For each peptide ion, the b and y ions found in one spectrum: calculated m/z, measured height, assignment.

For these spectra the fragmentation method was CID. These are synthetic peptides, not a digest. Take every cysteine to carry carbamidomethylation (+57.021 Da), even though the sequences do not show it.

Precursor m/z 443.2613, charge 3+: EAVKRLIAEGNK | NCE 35
[147.113, 15] "y1"
[201.087, 7] "b2"
[318.177, 33] "y3"
[372.716, 7] "y7 2+"
[405.763, 7] "b7 2+"
[428.250, 11] "b4"
[447.220, 11] "y4"
[450.767, 48] "y8 2+"
[505.803, 19] "b9 2+"
[514.814, 74] "y9 2+"
[518.257, 89] "y5"
[534.314, 26] "b10 2+"
[564.348, 100] "y10 2+"
[584.352, 7] "b5"
[591.336, 100] "b11 2+"
[599.867, 11] "y11 2+"
[631.341, 15] "y6"
[744.425, 7] "y7"

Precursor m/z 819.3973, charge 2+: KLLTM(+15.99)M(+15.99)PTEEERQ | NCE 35
[432.220, 27] "y3"
[561.263, 13] "y4"
[690.305, 7] "y5"
[698.808, 7] "y11 2+"
[746.363, 20] "b12 2+"
[750.389, 7] "b6"
[755.350, 100] "y12 2+"
[888.406, 60] "y7"
[1035.441, 20] "y8"
[1182.477, 7] "y9"
[1206.574, 13] "b10"
[1283.524, 13] "y10"
[1396.608, 7] "y11"

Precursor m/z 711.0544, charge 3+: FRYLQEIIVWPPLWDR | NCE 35
[343.685, 2] "y5 2+"
[392.211, 23] "y6 2+"
[467.240, 2] "b3"
[476.225, 9] "y3"
[485.251, 14] "y7 2+"
[532.300, 20] "b8 2+"
[534.785, 4] "y8 2+"
[580.324, 2] "b4"
[581.835, 38] "b9 2+"
[589.309, 2] "y4"
[591.327, 3] "y9 2+"
[674.874, 92] "b10 2+"
[686.362, 10] "y5"
[723.401, 6] "b11 2+"
[783.415, 100] "y6"
[828.469, 2] "b13 2+"
[837.425, 2] "b6"
[950.509, 6] "b7"
[969.494, 28] "y7"
[1063.594, 9] "b8"
[1068.562, 8] "y8"
[1162.662, 13] "b9"
[1181.647, 1] "y9"
[1348.741, 6] "b10"

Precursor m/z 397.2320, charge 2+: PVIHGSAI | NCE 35
[132.102, 28] "y1"
[197.128, 20] "b2"
[203.139, 23] "y2"
[224.139, 2] "b4 2+"
[252.650, 5] "b5 2+"
[290.171, 2] "y3"
[296.166, 36] "b6 2+"
[310.213, 5] "b3"
[331.685, 100] "b7 2+"
[347.193, 13] "y4"
[447.271, 33] "b4"
[484.251, 11] "y5"
[504.293, 6] "b5"
[591.325, 32] "b6"
[597.336, 50] "y6"
[662.362, 99] "b7"
[696.404, 11] "y7"

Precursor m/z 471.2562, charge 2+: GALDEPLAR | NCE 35
[175.119, 3] "y1"
[242.150, 13] "b3"
[246.156, 4] "y2"
[350.685, 5] "y6 2+"
[357.177, 16] "b4"
[359.240, 2] "y3"
[407.227, 100] "y7 2+"
[442.745, 2] "y8 2+"
[456.293, 59] "y4"
[486.219, 22] "b5"
[583.272, 1] "b6"
[585.336, 33] "y5"
[696.356, 3] "b7"
[700.362, 63] "y6"
[767.393, 6] "b8"
[813.446, 10] "y7"

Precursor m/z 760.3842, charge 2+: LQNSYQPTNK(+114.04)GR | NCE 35
[232.140, 2] "y2"
[242.150, 3] "b2"
[356.193, 2] "b3"
[443.225, 3] "b4"
[474.278, 6] "y3"
[539.275, 1] "y8 2+"
[588.321, 11] "y4"
[606.288, 8] "b5"
[639.813, 17] "y10 2+"
[689.369, 3] "y5"
[703.842, 10] "y11 2+"
[734.347, 19] "b6"
[786.422, 100] "y6"
[914.480, 26] "y7"
[1077.544, 10] "y8"
[1164.576, 7] "y9"
[1278.619, 9] "y10"
[1288.628, 3] "b10"